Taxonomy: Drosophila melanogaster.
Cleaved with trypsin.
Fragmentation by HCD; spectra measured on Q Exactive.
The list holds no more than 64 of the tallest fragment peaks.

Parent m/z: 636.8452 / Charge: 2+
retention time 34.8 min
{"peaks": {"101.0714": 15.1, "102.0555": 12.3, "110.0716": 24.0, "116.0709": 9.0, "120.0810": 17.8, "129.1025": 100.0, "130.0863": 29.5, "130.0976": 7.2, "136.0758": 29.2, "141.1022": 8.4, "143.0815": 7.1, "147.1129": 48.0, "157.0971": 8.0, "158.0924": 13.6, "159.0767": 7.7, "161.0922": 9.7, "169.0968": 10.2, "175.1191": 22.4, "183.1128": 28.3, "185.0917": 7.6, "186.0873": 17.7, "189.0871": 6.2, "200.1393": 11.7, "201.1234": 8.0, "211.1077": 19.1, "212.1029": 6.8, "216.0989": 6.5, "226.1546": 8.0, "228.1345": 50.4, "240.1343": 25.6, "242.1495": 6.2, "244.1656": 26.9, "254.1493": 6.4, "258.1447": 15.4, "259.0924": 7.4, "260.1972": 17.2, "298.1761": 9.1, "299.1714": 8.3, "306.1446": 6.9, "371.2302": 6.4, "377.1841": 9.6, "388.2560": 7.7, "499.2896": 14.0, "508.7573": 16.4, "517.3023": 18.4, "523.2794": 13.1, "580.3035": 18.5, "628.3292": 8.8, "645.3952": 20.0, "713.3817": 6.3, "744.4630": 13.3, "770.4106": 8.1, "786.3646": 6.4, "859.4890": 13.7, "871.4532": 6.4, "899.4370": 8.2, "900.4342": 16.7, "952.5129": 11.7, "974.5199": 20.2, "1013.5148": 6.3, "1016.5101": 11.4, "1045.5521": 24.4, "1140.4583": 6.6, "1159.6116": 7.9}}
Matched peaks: y1 +K at 147.11; y2 +I at 260.20; y3 +Q at 388.26; y4 +E at 517.30; y5 +K at 645.40; y6 +V at 744.46; y7 +D at 859.49; y8 +D at 974.52; y9 +A at 1045.55; y9^2 at 523.28; y10^2 +N at 580.30; b2 +LN at 228.13; b3 +A at 299.17; y1-18 at 129.10; y1-17 at 130.09; y3-17 at 371.23; y4-18 at 499.29; b2-17 at 211.11; a2 at 200.14; parent-17^2 at 628.33; immonium Q at 101.07; immonium E at 102.06
Leading candidate: LNADDVKEQIK (0.99)
Modifications: none | Formula: C54H93N15O20 | Share of listed intensity explained: 50% | Backbone bonds with an ion: 10 of 10 | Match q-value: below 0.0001 | Species: Drosophila melanogaster | Precursor neutral mass: 1271.676 Da | Stretches of unproven order: none